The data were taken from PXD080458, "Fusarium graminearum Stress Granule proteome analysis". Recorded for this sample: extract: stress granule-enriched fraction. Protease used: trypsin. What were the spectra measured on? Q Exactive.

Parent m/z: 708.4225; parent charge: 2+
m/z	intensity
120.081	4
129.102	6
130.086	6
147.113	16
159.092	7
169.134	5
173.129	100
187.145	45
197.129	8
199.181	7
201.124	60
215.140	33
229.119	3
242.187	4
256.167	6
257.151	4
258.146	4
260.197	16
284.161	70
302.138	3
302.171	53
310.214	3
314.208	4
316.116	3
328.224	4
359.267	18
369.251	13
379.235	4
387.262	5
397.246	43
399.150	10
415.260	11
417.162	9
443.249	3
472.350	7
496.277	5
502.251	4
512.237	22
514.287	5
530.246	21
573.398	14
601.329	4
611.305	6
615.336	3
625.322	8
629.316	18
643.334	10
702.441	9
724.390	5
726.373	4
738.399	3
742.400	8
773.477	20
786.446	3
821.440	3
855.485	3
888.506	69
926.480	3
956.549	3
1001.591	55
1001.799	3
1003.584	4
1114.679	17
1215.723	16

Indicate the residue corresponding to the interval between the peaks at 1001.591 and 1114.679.
Here the gap is 113.088, a match for leucine or isoleucine (L/I) with its residue mass of 113.084.

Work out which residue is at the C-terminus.
Lysine (K).

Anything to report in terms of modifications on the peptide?
Modifications to report: none.

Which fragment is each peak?
147.113 y1 +K, 260.197 y2 +L, 359.267 y3 +V, 472.350 y4 +L, 573.398 y5 +T, 702.441 y6 +E, 773.477 y7 +A, 888.506 y8 +D, 1001.591 y9 +I, 1114.679 y10 +L, 1215.723 y11 +T, 201.124 b2 +SL, 302.171 b3 +T, 415.260 b4 +L, 129.102 y1-18, 130.086 y1-17, 242.187 y2-18, 284.161 b3-18, 397.246 b4-18, 926.480 b9-18, 173.129 a2, 387.262 a4, 187.145 int. LT-28, 197.129 int. LT-18, 215.140 int. LT, 229.119 int. ID, 310.214 int. LTL-18, 314.208 int. TLV, 316.116 int. DAE, 328.224 int. LTL, 417.162 int. DAET, 443.249 int. TLID

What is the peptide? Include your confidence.
  SLTLIDAETLVLK (very high)

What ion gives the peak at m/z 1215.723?
Ion: y11. m/z: 1215.723. Corresponds to the last 11 residues (TLIDAETLVLK), charge 1+.

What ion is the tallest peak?
The peak at m/z 173.129 is assigned to a2, which represents the first 2 residues (SL), charge 1+, minus CO.

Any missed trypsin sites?
No site was missed.

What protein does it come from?
Proteasome alpha-type subunits domain-containing protein (FUG_LOCUS356133, A0A4E9EDL1, Gibberella zeae), residues 180 to 192.